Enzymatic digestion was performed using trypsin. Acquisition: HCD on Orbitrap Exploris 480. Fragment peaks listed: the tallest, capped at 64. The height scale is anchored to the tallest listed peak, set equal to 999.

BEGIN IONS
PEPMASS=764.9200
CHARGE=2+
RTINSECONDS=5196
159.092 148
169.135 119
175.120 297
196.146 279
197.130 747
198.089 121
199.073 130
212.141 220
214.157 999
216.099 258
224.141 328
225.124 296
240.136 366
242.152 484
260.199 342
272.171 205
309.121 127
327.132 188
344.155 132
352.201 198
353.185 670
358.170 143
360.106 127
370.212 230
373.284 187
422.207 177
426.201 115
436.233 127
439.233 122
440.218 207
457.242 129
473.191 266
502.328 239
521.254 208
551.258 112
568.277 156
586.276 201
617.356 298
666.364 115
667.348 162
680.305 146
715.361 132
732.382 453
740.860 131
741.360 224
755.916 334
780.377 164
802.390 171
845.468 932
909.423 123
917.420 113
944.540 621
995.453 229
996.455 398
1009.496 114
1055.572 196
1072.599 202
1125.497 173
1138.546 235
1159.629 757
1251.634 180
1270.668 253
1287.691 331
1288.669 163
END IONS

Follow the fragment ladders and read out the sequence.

The precursor at m/z 764.9200 with charge 2+ has a neutral mass of 1527.825 Da.

y ions, from the C-terminus, starting at water plus a proton (19.018):
y2 260.199: +241.181 = a mass that would fit K + L/I
y3 373.284: +113.085 = L/I
y4 502.328: +129.044 = E
y5 617.356: +115.028 = D
y6 732.382: +115.026 = D
y7 845.468: +113.086 = L/I
y8 944.540: +99.072 = V
y9 1072.599: +128.059 = Q
y10 1159.629: +87.030 = S
y11 1287.691: +128.062 = Q
End of the y ladder to MH+: 241.14 = a mass that would fit L/I + Q

With a proton (1.007) as the starting point, the b ladder from the N-terminus reads:
b2 242.152: +241.145 = a mass that would fit L/I + Q
b3 370.212: +128.060 = Q
b4 457.242: +87.030 = S

Sequence with mass gaps: (241.145 Da)QSQVLDDEL(241.181 Da). L stands for leucine or isoleucine, which have the same mass.

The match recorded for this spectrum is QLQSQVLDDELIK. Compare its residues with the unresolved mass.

Gap 241.145 -> QL (241.143)
Gap 241.181 -> IK (241.179)
Calculated mass 1527.814 Da; observed 1527.825 Da.

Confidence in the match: high
What each peak is: 260.20 is y2, 373.28 is y3, 502.33 is y4, 617.36 is y5, 732.38 is y6, 845.47 is y7, 944.54 is y8, 1072.60 is y9, 1159.63 is y10, 1287.69 is y11, 242.15 is b2, 370.21 is b3, 457.24 is b4, 715.36 is y6-NH3, 1055.57 is y9-NH3, 1270.67 is y11-NH3, 224.14 is b2-H2O, 225.12 is b2-NH3, 352.20 is b3-H2O, 353.19 is b3-NH3, 439.23 is b4-H2O, 440.22 is b4-NH3, 568.28 is b5-NH3, 666.36 is b6-H2O, 667.35 is b6-NH3, 1009.50 is b9-H2O, 1138.55 is b10-H2O, 1251.63 is b11-H2O, 214.16 is a2, 755.92 is parent-H2O++, 198.09 is internal QS-H2O, 216.10 is internal QS, 360.11 is internal DDE, 473.19 is internal LDDE